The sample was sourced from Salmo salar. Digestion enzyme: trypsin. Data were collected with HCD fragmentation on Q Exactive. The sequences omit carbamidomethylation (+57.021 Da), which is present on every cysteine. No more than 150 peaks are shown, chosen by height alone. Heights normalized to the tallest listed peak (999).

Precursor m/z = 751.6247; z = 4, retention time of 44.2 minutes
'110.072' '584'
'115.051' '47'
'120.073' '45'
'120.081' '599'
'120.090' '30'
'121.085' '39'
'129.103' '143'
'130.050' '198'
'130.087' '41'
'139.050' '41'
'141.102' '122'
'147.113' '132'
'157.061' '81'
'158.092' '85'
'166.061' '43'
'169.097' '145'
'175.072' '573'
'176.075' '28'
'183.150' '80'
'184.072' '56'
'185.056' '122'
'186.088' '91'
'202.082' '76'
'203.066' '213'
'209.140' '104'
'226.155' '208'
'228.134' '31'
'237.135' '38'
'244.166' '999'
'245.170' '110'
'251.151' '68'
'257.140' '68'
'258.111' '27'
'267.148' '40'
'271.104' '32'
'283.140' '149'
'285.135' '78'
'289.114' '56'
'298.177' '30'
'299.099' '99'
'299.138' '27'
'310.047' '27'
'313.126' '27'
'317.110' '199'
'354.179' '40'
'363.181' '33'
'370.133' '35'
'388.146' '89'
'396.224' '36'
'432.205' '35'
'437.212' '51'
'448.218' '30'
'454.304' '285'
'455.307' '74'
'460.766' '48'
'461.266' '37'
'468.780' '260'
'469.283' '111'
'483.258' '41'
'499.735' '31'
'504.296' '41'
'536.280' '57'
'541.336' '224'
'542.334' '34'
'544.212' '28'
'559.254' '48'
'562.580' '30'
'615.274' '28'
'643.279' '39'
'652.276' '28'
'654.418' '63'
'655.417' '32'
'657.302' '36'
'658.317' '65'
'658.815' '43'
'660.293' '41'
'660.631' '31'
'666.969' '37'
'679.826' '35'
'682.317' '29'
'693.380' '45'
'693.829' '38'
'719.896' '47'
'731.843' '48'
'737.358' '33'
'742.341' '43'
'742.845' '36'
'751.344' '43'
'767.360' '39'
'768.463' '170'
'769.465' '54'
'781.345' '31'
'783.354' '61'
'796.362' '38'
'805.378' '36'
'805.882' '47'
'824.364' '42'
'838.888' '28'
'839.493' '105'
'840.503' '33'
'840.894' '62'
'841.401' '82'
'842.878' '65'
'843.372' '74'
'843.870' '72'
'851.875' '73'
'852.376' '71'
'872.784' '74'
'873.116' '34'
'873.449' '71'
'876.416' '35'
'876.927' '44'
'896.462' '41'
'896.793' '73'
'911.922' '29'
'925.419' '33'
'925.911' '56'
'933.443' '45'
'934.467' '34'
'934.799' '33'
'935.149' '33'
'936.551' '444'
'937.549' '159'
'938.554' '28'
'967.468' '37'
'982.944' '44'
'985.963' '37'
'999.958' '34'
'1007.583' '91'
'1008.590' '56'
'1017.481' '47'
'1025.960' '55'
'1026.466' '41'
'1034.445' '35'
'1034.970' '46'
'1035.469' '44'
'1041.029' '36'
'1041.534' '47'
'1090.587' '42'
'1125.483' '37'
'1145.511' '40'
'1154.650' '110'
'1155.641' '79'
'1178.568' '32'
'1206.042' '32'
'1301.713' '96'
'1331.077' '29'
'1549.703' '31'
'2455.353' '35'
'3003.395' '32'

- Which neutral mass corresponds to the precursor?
  M = (m/z − 1.00728) × 4 = 3002.470 Da.

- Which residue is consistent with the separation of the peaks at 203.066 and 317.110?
  Spacing 114.044 -> asparagine (N), residue mass 114.043.

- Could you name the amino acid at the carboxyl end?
  Residue: lysine (K).

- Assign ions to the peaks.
  y1 +K 147.113, y2 +P 244.166, y4 +PL 454.304, y5 +S 541.336, y6 +L 654.418, y7 +N 768.463, y8 +A 839.493, y9 +P 936.551, y9++ 468.780, y10 +A 1007.583, y10++ 504.296, y11 +F 1154.650, y12 +F 1301.713, y13++ +H 719.896, y19++ 1041.029, y24+++ 872.784, y25+++ +A 896.462, y26+++ +N 934.467, b2 +DS 203.066, b3 +N 317.110, b4 +A 388.146, b8 824.364, b11 +VSD 1125.483, b13++ +GH 660.293, b15++ +FV 783.354, b16++ +H 851.875, b17++ +F 925.419, y1-H2O 129.103, y1-NH3 130.087, y2-H2O 226.155, b2-H2O 185.056, b3-H2O 299.099, b4-H2O 370.133, b16-H2O++ 842.878, b16-NH3++ 843.372, b19-NH3++ 1025.960, a2 175.072, a3 289.114, a8 796.362, int AP-CO 141.102, int NA-CO 158.092, int AP 169.097, int SN-H2O 184.072, int NA 186.088, int SN 202.082, int HV-CO 209.140, int NL 228.134, int HV 237.135, int LH 251.151, int HF-CO 257.140, int AGE 258.111, int PAN 283.140, int HF 285.135, int LSP 298.177, int APAN 354.179, int PANL 396.224, int HFF 432.205, int GELH 437.212, int PANLS 483.258, Imm-H 110.072, Imm-F 120.081, Imm-F 13C 121.085, a2 13C 176.075, y2 13C 245.170, y4 13C 455.307, y9++ 13C 469.283, y5 13C 542.334, y6 13C 655.417, y7 13C 769.465, y8 13C 840.503, b16-NH3++ 13C 843.870, b16++ 13C 852.376, y24+++ 13C 873.116, y24+++ 13C2 873.449, y25+++ 13C 896.793, y26+++ 13C 934.799, y9 13C 937.549, y9 13C2 938.554, y10 13C 1008.590, b19-NH3++ 13C 1026.466, y19++ 13C 1041.534

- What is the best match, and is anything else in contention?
  DSNAGELHVSDGHFVHFFAPANLSPLPK
Confidence in the match: firm, 99%